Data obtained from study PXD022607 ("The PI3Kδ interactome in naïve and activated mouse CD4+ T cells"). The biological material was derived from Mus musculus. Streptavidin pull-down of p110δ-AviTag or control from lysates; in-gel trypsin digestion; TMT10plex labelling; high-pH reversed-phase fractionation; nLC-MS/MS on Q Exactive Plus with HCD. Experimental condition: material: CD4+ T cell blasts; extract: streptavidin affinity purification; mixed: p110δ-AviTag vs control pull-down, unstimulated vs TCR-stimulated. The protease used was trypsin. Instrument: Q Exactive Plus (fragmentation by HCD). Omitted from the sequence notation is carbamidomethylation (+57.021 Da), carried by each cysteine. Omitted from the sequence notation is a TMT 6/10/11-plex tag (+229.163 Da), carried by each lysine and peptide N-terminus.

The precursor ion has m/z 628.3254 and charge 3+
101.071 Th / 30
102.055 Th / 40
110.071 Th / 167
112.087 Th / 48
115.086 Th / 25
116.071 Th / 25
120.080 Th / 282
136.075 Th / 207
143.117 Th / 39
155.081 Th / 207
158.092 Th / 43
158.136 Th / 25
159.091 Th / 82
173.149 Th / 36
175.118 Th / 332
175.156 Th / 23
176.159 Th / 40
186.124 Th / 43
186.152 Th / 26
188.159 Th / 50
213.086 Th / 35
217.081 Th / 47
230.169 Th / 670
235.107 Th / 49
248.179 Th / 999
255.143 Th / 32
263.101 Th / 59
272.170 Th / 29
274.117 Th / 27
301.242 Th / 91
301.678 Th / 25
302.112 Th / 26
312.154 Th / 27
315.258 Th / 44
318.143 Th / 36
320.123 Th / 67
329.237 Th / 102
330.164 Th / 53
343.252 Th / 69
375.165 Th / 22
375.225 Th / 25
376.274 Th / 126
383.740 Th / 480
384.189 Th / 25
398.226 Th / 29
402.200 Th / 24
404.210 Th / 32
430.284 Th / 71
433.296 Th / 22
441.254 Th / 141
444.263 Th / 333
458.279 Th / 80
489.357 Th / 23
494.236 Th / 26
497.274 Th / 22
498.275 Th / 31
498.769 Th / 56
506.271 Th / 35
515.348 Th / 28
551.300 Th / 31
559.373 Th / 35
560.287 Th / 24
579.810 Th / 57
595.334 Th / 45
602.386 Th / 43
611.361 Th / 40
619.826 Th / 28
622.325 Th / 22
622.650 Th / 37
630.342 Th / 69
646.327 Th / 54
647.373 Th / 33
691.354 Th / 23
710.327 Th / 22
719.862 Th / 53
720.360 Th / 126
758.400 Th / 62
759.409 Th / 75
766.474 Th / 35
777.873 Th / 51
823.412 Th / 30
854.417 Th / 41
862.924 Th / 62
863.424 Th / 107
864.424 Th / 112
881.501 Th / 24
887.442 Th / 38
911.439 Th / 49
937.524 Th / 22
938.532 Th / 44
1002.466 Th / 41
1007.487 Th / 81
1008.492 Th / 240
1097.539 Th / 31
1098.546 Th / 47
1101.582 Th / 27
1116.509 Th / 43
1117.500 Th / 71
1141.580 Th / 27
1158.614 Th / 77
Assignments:
| m/z | ion |
|---|---|
| 175.12 | y1 +R |
| 766.47 | y4 +FSK |
| 383.74 | y4++ |
| 881.50 | y5 +D |
| 441.25 | y5++ |
| 498.77 | y6++ +N[+0.9840] |
| 720.36 | y9++ +WQE |
| 777.87 | y10++ +D |
| 329.24 | b1 +V |
| 444.26 | b2 +D |
| 630.34 | b3 +W |
| 758.40 | b4 +Q |
| 887.44 | b5 +E |
| 1002.47 | b6 +N[+0.9840] |
| 1117.50 | b7 +D |
| 158.09 | y1-NH3 |
| 515.35 | y2-NH3 |
| 602.39 | y3-NH3 |
| 375.23 | y4-NH3++ |
| 301.24 | a1 |
| 622.33 | precursor-H2O+++ |
| 622.65 | precursor-NH3+++ |
| 101.07 | imm(Q) |
| 102.06 | imm(E) |
| 112.09 | imm(R-NH3) |
| 120.08 | imm(F) |
| 159.09 | imm(W) |
| 230.17 | intact tag |
Possible peptides: {"VDWQEN[+0.9840]DFSKR": "99%"}
Calculated monoisotopic mass: 1881.9627 Da | Cleavages seen: 8 of 10 | Protein's organism: Mus musculus | Measured neutral mass: 1881.954 Da